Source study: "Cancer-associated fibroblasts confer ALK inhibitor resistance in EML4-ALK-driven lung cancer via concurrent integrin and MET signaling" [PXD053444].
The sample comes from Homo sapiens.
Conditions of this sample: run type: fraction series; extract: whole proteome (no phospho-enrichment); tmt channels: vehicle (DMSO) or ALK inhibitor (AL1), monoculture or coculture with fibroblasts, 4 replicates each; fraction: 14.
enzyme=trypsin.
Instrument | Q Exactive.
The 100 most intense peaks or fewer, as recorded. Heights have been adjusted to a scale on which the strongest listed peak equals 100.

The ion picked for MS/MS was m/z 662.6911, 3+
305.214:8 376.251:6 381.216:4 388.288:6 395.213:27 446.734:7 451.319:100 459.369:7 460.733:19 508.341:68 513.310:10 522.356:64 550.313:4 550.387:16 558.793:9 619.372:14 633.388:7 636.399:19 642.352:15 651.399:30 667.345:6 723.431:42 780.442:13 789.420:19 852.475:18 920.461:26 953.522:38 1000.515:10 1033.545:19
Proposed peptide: (tmtpro)-AHEFMITESQGK(tmtpro)
How sure: 0.99
Formula: C75[13C]14H142N18[15N]4O26S
Monoisotopic mass: 1985.0537 Da
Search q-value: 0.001
Source protein: La-related protein 6 (LARP6, Q9BRS8)
Location: 272-283
Taxon: Homo sapiens
Fragment assignments:
451.32 y1
508.34 y2
636.40 y3
723.43 y4
852.48 y5
953.52 y6
376.25 b1
513.31 b2
642.35 b3
789.42 b4
395.21 b4^2+
920.46 b5
460.73 b5^2+
1033.55 b6
619.37 y3-NH3
558.79 b7-H2O^2+
305.21 whole tag